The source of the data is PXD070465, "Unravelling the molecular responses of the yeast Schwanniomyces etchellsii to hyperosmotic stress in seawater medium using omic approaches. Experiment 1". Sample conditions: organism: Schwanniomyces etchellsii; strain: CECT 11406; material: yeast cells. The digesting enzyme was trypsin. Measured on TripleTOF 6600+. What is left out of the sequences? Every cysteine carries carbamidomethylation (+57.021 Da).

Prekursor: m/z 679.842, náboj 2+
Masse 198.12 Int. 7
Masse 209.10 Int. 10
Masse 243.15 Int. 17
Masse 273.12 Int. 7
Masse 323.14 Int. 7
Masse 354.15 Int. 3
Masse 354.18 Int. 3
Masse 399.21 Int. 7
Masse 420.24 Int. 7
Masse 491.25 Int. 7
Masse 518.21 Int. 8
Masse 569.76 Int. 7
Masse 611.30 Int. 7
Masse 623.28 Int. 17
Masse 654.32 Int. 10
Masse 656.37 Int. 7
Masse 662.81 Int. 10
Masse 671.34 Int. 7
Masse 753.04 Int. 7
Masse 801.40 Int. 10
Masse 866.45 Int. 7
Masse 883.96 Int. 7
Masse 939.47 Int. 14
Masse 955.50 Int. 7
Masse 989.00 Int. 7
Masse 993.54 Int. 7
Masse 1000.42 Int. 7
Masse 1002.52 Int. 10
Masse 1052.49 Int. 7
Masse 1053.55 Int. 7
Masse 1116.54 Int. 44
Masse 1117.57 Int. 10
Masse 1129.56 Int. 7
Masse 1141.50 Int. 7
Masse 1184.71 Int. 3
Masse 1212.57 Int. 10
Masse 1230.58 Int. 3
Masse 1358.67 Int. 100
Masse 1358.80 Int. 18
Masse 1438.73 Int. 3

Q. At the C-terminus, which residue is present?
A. K = lysine.

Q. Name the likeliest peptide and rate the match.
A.
1. NKDSLFYALCK | high

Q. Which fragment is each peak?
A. 243.15: b2; 654.32: y5; 671.34: prec-NH3(2+); 801.40: y6; 939.47: b8; 1116.54: y9; 1212.57: b10